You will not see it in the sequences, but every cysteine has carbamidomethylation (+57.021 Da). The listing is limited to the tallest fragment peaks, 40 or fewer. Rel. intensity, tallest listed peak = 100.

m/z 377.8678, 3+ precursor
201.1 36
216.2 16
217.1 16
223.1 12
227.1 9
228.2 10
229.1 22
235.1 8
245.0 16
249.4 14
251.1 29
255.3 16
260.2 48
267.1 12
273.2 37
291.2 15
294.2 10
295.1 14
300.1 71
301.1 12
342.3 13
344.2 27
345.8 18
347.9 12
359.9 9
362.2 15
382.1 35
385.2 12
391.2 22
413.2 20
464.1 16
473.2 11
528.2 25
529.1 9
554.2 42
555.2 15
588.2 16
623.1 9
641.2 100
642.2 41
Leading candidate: AIDLIDEAGSK
Confidence: 0.80
Also possible: AIDLLDEAGSK (0.20)
Assigned peaks for the first candidate:
y3 291.2
b3 300.1
y4-H2O 344.2
y4 362.2
a4 385.2
b4 413.2
b6 641.2
b6+i 642.2

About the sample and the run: The sample material stems from Bacillus subtilis subsp. subtilis NCIB 3610 = ATCC 6051 = DSM 10. The digesting enzyme was trypsin. Fragmentation method: HCD. Fragment masses are of low resolution, good to about 0.5 m/z.